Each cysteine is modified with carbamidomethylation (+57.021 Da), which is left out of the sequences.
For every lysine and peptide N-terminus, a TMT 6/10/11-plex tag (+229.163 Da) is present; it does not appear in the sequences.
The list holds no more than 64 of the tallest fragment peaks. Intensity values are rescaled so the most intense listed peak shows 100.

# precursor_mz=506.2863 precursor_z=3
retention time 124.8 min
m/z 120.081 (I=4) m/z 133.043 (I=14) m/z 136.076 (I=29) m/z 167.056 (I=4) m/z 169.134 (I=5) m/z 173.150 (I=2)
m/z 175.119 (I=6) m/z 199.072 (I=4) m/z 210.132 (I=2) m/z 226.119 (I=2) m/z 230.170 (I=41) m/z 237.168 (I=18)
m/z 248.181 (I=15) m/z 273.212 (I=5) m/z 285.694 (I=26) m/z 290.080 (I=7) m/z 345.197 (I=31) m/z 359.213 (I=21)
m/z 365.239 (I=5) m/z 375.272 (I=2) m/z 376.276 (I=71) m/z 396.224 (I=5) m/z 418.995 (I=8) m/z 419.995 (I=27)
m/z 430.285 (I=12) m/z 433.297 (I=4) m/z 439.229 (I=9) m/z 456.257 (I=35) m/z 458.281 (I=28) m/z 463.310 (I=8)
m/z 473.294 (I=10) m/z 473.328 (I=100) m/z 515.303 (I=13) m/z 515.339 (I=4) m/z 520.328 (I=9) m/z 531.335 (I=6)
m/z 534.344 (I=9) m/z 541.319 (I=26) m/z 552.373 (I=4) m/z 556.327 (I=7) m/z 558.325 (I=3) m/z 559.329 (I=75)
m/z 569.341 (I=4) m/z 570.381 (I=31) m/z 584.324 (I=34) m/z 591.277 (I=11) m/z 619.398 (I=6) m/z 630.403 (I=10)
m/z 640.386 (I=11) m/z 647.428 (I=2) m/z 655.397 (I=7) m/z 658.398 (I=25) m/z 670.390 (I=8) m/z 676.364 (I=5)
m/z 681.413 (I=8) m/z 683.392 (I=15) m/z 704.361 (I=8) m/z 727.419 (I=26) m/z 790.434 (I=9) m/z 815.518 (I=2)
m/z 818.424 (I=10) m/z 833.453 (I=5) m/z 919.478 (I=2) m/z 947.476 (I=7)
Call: DLTVCEPPK, 60%; alternatively DITVCEPPK, 35%
Measured neutral mass: 1515.837 Da
Peak labels, assuming the first: 133.043 = imm. C(cam), 230.170 = intact tag, 237.168 = y2++, 285.694 = y3++, 290.080 = int. CE, 345.197 = b1, 376.276 = y1, 430.285 = a2, 458.281 = b2, 473.328 = y2, 531.335 = a3, 541.319 = b3-H2O, 552.373 = y3-H2O, 559.329 = b3, 570.381 = y3, 630.403 = a4, 640.386 = b4-H2O, 658.398 = b4, 681.413 = y4-H2O, 790.434 = a5, 818.424 = b5, 919.478 = a6, 947.476 = b6

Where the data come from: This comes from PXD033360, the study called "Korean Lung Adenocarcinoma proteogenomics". The sample was obtained from Homo sapiens. Sample details: material: lung tissue; clinical group: never-smoker lung adenocarcinoma without EGFR or ALK alteration; extract: tryptic peptides, high-pH reversed-phase fraction, global proteome; fraction: 8. Enzyme: trypsin. Instrument: Q Exactive (fragmentation by HCD).